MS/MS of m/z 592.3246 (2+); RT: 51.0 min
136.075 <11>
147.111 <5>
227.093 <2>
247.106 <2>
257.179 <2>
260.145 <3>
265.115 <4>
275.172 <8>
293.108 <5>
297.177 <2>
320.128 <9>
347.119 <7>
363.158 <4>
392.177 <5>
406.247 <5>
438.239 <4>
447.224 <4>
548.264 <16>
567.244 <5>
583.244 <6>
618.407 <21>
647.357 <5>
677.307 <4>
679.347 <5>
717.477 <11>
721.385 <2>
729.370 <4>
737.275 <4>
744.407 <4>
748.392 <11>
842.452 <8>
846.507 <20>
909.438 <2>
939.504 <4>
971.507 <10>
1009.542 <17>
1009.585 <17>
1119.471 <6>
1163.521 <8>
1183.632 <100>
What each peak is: 147.111 [y1 +K], 406.247 [y3 +MK], 618.407 [y5 +LV], 717.477 [y6 +V], 846.507 [y7 +E], 1009.585 [y8 +Y], 909.438 [b8], 320.128 [b3-H2O], 1183.632 [precursor], 136.075 [Imm-Y]
ID: SSYEVLVMKK, high, 99%
Modified residues: none
Mass error: +2.4 ppm
Share of listed intensity explained: 54%
Bond coverage: 7 of 9
Measured neutral mass: 1182.635 Da

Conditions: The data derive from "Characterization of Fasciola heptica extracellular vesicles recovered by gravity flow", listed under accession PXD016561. The sample comes from Fasciola hepatica. Conditions of this sample: material: extracellular vesicles from excretory-secretory products; time: adult stage, 5 h culture; extract: gravity flow dialysis isolation. The digest was prepared with trypsin.